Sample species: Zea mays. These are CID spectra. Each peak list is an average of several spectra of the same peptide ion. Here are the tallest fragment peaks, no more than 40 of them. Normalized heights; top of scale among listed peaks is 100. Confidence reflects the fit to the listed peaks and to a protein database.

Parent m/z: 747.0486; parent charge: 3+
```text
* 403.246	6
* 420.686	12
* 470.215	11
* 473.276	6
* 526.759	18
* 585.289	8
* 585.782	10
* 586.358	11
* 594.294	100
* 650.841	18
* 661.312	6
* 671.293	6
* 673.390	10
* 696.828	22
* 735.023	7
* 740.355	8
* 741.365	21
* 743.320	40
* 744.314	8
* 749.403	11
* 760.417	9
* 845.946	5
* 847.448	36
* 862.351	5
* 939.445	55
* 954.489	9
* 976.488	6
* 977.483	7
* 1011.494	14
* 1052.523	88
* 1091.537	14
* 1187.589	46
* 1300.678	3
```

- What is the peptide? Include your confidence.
  GRPDDTTPVLPNESSSLAVQR
Assignment confidence: near certain

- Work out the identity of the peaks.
  594.294 = y11++ | 1052.523 = b10 | 939.445 = b9 | 1187.589 = y11 | 743.320 = b7 | 847.448 = y8 | 696.828 = b13++ | 741.365 = prec-NH3+++ | 526.759 = b10++ | 650.841 = y12++ | 1091.537 = y20++ | 420.686 = b8++ | 470.215 = b9++ | 586.358 = y5 | 673.390 = y6 | 585.782 = y11-NH3++ | 760.417 = y7 | 744.314 = b7 13C | 585.289 = y11-H2O++ | 740.355 = b14++ | 977.483 = y9 13C | 473.276 = y4 | 976.488 = y9 | 1300.678 = y12

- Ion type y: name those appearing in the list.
  y4, y5, y6, y7, y8, y9, y11, y12 and y20.

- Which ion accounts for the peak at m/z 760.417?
  Assignment for m/z 760.417: y7, i.e. the last 7 residues (SSLAVQR), charge 1+.